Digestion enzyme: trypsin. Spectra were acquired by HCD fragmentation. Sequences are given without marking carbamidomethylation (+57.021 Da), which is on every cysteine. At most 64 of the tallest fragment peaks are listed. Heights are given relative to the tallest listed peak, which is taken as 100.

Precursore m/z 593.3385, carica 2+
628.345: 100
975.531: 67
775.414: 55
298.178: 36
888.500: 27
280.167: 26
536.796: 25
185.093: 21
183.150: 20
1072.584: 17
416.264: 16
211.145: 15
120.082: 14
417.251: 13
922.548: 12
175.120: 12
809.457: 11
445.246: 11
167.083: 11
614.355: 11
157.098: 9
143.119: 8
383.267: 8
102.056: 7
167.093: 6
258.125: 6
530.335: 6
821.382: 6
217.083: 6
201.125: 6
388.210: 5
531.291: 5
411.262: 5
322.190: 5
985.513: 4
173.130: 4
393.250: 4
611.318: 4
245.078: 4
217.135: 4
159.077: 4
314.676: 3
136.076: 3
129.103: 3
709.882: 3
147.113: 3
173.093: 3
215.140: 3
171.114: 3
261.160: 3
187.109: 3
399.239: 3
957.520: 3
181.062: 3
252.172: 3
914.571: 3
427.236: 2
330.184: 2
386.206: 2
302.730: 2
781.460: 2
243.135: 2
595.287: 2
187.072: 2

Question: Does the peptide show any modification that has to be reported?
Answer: Negative.

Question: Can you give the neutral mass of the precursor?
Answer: Take the m/z, subtract 1.00728, multiply what remains by 2, and you get 1184.662 Da.

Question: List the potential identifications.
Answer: LPSLFPDQLR (99%)

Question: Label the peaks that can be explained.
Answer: 175.120 y1, 416.264 y3, 531.291 y4, 628.345 y5, 314.676 y5++, 775.414 y6, 388.210 y6++, 888.500 y7, 975.531 y8, 1072.584 y9, 536.796 y9++, 211.145 b2, 298.178 b3, 411.262 b4, 399.239 y3-NH3, 611.318 y5-NH3, 957.520 y8-H2O, 280.167 b3-H2O, 393.250 b4-H2O, 183.150 a2, 383.267 a4, 157.098 internal PS-CO, 167.083 internal PS-H2O, 173.130 internal SL-CO, 185.093 internal PS, 201.125 internal SL, 261.160 internal LF, 445.246 internal PSLF, 120.082 imm. F

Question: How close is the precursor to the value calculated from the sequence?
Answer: The theoretical value, m/z 593.3350, yields a relative error of +6.0 ppm.

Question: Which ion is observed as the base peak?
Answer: The signal at m/z 628.345 is annotated y5: the last 5 residues (PDQLR), charge 1+.

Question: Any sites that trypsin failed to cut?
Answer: None present.

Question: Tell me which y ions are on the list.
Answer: y1, y3, y4, y5, y6, y7, y8 and y9.